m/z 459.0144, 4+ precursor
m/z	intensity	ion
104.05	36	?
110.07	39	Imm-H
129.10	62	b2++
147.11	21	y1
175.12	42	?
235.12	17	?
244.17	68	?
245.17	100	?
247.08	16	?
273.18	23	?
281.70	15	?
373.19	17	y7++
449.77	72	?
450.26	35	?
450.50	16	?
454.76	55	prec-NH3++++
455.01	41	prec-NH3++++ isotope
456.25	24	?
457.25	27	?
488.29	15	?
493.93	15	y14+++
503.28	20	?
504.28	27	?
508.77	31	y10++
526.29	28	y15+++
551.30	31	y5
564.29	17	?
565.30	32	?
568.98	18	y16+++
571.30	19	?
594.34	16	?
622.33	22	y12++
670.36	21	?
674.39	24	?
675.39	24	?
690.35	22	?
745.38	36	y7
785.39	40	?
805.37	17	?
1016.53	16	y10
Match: KKPHVNIGTIGHID(-h2o)HGK
Estimated confidence: fairly confident, 85%
Other candidates: -
Elemental formula: C82H133N27O21 | Mass error: +6.3 ppm | Intensity explained: 36% | Protein match: Elongation factor Tu (tuf, Q727D5) | Protein's organism: Nitratidesulfovibrio vulgaris | Measured neutral mass: 1832.028 Da | Order taken from the database: H4-V5, N6-I7, G8-I10, G11-H12, I13-G16

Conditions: Species in the dataset: Nitratidesulfovibrio vulgaris str. Hildenborough and Methanococcus maripaludis S2. Sample conditions: material: whole cells; medium: CCMA medium, anaerobic, 37 °C; time: stationary phase. The protease used was trypsin. Acquisition: HCD on Orbitrap Exploris 480.